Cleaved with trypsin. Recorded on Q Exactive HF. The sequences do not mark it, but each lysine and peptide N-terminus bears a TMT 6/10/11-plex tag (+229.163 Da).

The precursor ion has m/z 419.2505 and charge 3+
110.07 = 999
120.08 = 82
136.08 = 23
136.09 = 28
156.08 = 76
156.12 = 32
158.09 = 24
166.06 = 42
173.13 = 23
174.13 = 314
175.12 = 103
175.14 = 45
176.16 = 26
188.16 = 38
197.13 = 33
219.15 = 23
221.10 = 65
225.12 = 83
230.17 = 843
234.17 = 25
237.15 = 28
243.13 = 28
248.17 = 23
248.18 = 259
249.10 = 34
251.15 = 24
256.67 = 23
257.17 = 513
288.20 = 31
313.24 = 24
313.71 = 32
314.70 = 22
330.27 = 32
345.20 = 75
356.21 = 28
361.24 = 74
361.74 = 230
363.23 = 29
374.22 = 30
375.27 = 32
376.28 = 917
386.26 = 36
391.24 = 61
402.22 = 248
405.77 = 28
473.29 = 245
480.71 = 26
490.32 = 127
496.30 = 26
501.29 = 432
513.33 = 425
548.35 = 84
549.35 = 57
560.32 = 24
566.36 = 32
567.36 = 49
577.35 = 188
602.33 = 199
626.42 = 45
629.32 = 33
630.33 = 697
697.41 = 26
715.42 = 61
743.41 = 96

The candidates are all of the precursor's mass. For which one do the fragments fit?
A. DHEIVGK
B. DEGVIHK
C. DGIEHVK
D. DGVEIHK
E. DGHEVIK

Answer: D, DGVEIHK.

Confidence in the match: near certain, 99%
Peak identities: 110.07 immonium H | 225.12 internal EI-H2O | 230.17 intact tag | 243.13 internal EI | 251.15 internal IH | 257.17 y2 2+ | 313.71 y3 2+ | 345.20 b1 | 374.22 a2 | 376.28 y1 | 402.22 b2 | 473.29 a3 | 501.29 b3 | 513.33 y2 | 602.33 a4 | 626.42 y3 | 630.33 b4 | 715.42 a5 | 743.41 b5